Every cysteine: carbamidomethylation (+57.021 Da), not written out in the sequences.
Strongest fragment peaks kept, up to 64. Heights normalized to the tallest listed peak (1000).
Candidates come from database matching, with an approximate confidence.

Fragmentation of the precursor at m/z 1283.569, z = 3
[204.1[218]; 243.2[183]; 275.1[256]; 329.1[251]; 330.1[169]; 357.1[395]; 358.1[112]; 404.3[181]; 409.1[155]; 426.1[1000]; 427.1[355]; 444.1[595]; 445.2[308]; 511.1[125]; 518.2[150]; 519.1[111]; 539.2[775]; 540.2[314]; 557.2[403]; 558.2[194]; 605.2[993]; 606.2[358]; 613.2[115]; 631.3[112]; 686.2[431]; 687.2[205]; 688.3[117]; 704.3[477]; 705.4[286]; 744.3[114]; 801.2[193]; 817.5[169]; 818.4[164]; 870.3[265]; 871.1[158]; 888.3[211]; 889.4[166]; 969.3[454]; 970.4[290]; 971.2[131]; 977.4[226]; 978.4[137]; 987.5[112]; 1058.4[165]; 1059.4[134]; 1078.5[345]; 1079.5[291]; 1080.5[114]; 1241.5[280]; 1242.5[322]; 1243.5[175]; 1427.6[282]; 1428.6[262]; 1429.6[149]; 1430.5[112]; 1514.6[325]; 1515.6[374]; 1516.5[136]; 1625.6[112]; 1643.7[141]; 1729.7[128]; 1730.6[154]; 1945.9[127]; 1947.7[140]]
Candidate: CN[-17.0265]VSLEDSVAELELFDVDTSQSGEYTCIVSNEAGK
Confidence: likely
Other contenders: none found
Observed mass: 3847.685 Da
Fragment matches:
204.1  y2
275.1  y3
404.3  y4
518.2  y5
605.2  y6
704.3  y7
817.5  y8
977.4  y9
1078.5  y10
1241.5  y11
1427.6  y13
1514.6  y14
1729.7  y16
1945.9  y18
357.1  b3
444.1  b4
557.2  b5
686.2  b6
801.2  b7
888.3  b8
1058.4  b10
1625.6  y15-NH3
426.1  b4-H2O
539.2  b5-H2O
870.3  b8-H2O
969.3  b9-H2O
329.1  a3
358.1  b3 isotope
427.1  b4-H2O isotope
540.2  b5-H2O isotope
558.2  b5 isotope
606.2  y6 isotope
687.2  b6 isotope
705.4  y7 isotope
871.1  b8-H2O isotope
978.4  y9 isotope
1059.4  b10 isotope
1079.5  y10 isotope
1428.6  y13 isotope
1730.6  y16 isotope

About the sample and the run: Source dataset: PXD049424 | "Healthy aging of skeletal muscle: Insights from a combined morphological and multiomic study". Sample from Homo sapiens. Cryosections lysed in SDS buffer with sonication, reduced (TCEP), alkylated (IAA), S-Trap trypsin digestion; nano-LC C18 120 min gradient, DIA acquisition on Orbitrap with iRT standards; MaxQuant library-based LFQ. Sample conditions: material: skeletal muscle biopsy; clinical group: healthy (no neuromuscular disorder); extract: whole tissue protein lysate, tryptic digest. Peptides were generated by digestion with trypsin. The spectra come from Orbitrap Fusion Lumos, and fragmentation was by HCD. Fragment m/z values are accurate only to about 0.5.